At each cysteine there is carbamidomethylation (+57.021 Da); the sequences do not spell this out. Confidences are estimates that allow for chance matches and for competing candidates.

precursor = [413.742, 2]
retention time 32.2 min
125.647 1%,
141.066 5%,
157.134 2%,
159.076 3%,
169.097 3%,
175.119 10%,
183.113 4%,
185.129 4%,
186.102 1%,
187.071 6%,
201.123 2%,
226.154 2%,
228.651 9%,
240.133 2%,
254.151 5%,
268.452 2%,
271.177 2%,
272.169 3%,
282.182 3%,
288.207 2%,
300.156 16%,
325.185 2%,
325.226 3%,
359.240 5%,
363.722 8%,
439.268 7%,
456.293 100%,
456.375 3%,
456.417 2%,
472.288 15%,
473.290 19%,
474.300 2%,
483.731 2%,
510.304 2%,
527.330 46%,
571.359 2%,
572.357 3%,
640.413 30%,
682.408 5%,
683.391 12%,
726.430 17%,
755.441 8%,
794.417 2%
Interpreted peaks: 175.119 -> y1 +R, 288.207 -> y2 +L, 359.240 -> y3 +A, 456.293 -> y4 +P, 228.651 -> y4++, 527.330 -> y5 +A, 640.413 -> y6 +L, 755.441 -> y7 +D, 187.071 -> b2 +AD, 300.156 -> b3 +L, 271.177 -> y2-NH3, 439.268 -> y4-NH3, 510.304 -> y5-NH3, 159.076 -> a2, 157.134 -> int LA-CO, 169.097 -> int AP, 185.129 -> int LA, 240.133 -> int APA, 282.182 -> int LAP
Sequences that fit:
  ADLAPALR - 99%
Modifications: none | Explained intensity: 68% | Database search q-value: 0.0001 | Protein match: Spermatogenesis associated 2-like (Spata2L, A0ABK0M6R4) | Organism: Rattus norvegicus | Observed mass: 825.469 Da

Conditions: Organism: Rattus norvegicus. Protease used: trypsin. How were the spectra acquired? On Orbitrap Exploris 480, using HCD.